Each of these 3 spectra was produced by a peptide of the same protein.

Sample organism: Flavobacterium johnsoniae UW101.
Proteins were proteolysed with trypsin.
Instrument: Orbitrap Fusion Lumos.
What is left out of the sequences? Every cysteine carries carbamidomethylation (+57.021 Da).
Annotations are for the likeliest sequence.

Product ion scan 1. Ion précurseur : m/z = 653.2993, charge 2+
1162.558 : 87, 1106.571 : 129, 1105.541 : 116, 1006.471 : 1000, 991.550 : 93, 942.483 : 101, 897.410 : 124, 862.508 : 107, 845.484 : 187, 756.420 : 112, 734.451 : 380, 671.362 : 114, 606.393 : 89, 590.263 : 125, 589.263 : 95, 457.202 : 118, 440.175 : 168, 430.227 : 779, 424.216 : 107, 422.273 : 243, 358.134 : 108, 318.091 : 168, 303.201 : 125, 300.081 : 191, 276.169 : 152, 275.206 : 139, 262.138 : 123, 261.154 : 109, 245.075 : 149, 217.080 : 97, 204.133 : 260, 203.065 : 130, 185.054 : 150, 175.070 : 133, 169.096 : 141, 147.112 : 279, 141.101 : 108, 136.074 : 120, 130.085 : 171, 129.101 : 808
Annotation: 129.101 (y1-H2O); 430.227 (y4); 147.112 (y1); 130.085 (y1-NH3); 262.138 (y2); 756.420 (y7); 942.483 (y9); 217.080 (b2)
Matches:
#1 DTM[+15.9949]GEVQVPADK | 99%

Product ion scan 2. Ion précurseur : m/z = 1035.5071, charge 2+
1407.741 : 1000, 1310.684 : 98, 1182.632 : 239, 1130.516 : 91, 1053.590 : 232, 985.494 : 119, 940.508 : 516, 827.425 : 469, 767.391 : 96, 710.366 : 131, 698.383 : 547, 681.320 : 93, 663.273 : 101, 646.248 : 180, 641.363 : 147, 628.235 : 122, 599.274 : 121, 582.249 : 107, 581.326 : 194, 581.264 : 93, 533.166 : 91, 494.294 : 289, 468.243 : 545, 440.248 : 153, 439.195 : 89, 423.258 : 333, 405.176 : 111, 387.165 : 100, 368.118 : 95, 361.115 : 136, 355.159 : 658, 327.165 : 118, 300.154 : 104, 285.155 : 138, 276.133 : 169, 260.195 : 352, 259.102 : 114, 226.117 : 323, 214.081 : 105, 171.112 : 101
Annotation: 1407.741 (y12); 355.159 (b4-NH3); 698.383 (y6); 468.243 (internal-PQEI); 940.508 (y8); 827.425 (y7); 260.195 (y2); 423.258 (y3); 226.117 (internal-PQ); 494.294 (y4); 1182.632 (y10); 1053.590 (y9); 581.326 (internal-PQEII); 646.248 (b7-NH3); 276.133 (internal-GFA); 641.363 (y5); 285.155 (b3); 710.366 (internal-PQEIIE); 599.274 (b7-CH4SO); 259.102 (internal-GNS); 405.176 (internal-EGFA); 300.154 (internal-IEG); 663.273 (b7); 171.112 (b2); 1310.684 (y11); 1130.516 (b11); 439.195 (internal-GFAY)
Matches:
#1 IGNSGSM[+15.9949]PQEIIEGFAYLK | 99%

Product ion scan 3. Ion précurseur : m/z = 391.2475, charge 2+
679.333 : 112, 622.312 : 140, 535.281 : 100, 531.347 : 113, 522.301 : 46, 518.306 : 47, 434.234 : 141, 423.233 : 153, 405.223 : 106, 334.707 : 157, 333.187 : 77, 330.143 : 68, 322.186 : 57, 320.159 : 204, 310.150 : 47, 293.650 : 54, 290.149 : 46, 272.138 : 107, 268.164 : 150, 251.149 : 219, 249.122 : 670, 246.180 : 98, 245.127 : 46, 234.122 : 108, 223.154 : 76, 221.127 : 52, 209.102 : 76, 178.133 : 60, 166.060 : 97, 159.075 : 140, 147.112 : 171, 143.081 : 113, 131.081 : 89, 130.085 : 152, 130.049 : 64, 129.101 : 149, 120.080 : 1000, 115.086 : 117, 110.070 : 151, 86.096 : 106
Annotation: 251.149 (b2); 147.112 (y1); 334.707 (y6²⁺); 423.233 (b4); 130.085 (y1-NH3); 110.070 (imm. H); 129.101 (y1-H2O); 531.347 (y5); 86.096 (imm. L/I); 405.223 (b4-H2O); 246.180 (y2); 223.154 (a2); 322.186 (b3); 310.150 (internal-HAT); 518.306 (b5-H2O)
Matches:
#1 LHATLVK | 99%

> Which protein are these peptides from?
Fumarate hydratase class II (fumC, A5FAJ1).

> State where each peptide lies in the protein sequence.
DTMGEVQVPADK (8-19), IGNSGSMPQEIIEGFAYLK (34-52), LHATLVK (168-174).

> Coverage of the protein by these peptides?
Covered: 38 of 461 residues = 8%.